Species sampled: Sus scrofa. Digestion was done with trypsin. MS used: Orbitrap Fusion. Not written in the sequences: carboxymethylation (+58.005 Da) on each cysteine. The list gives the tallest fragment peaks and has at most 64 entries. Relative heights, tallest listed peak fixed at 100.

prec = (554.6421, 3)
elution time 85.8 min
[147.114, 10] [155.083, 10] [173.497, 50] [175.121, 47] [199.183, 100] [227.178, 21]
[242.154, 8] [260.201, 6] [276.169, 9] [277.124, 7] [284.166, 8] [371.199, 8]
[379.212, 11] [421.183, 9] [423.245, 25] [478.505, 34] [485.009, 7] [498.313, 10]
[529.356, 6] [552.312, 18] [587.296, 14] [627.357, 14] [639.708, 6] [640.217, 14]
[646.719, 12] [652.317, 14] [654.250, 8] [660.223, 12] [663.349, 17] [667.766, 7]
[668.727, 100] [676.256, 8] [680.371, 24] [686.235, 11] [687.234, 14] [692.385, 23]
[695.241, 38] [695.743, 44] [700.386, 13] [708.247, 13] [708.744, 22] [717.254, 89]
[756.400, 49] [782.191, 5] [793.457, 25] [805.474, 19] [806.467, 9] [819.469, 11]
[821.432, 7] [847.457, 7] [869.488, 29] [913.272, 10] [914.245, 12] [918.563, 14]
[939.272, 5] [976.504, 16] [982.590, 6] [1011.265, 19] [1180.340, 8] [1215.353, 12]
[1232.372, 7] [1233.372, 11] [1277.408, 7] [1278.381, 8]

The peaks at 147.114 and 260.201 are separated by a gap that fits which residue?
The gap amounts to 113.087; the matching residue is leucine or isoleucine (L/I) at residue mass 113.084.

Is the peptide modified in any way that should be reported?
None.

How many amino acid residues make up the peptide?
14 residues.

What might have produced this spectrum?
KGLQAEEILQEYLK
Estimated probability: 99%
Not ruled out: none found

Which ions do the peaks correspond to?
| m/z | ion |
|---|---|
| 147.114 | y1 |
| 260.201 | y2 |
| 498.313 | b5 |
| 552.312 | y4 |
| 627.357 | b6 |
| 663.349 | y5-17 |
| 680.371 | y5 |
| 756.400 | b7 |
| 793.457 | y6 |
| 869.488 | b8 |

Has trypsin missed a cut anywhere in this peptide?
1: after K1.